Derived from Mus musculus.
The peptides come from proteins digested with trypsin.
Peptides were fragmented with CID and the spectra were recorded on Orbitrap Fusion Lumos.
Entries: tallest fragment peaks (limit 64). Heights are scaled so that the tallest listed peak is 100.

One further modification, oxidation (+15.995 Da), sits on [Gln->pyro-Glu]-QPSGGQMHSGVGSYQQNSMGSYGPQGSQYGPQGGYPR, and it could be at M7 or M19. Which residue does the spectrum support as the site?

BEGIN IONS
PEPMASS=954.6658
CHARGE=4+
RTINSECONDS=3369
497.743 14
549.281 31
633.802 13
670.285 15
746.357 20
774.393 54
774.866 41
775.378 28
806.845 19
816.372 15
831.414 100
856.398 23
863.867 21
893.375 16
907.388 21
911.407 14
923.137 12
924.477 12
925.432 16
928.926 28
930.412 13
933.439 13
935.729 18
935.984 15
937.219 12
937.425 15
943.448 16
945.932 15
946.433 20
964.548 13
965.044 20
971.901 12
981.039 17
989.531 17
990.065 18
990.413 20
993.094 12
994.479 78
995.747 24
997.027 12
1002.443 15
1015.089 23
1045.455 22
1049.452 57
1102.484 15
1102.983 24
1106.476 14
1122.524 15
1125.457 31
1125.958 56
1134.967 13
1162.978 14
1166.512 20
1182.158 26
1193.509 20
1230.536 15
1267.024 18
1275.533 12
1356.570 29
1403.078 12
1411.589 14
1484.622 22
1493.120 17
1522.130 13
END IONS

Placement on M19 fits y20^2 at 1045.455, b11 at 1049.452 and b14 at 1356.570; placement on M7 does not. Site: M19. Peptide: [Gln->pyro-Glu]-QPSGGQMHSGVGSYQQNSM[Oxidation]GSYGPQGSQYGPQGGYPR.

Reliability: 99%
Fragment matches: 497.743 [y9^2] | 549.281 [y5] | 633.802 [y12^2] | 746.357 [y14^2] | 774.393 [y7] | 774.866 [y15^2] | 806.845 [b16^2] | 831.414 [y8] | 856.398 [y16^2] | 863.867 [b17^2] | 907.388 [b18^2] | 971.901 [b19-18^2] | 994.479 [y9] | 1045.455 [y20^2] | 1049.452 [b11] | 1102.484 [y21^2] | 1102.983 [y21^2 isotope] | 1106.476 [b12] | 1125.457 [b22-18^2] | 1125.958 [b22-17^2] | 1162.978 [b23^2] | 1166.512 [y22^2] | 1193.509 [b13] | 1230.536 [y23^2] | 1267.024 [b25-17^2] | 1275.533 [b25^2] | 1356.570 [b14] | 1403.078 [b28-17^2] | 1411.589 [b28^2] | 1484.622 [b15] | 1493.120 [b29^2]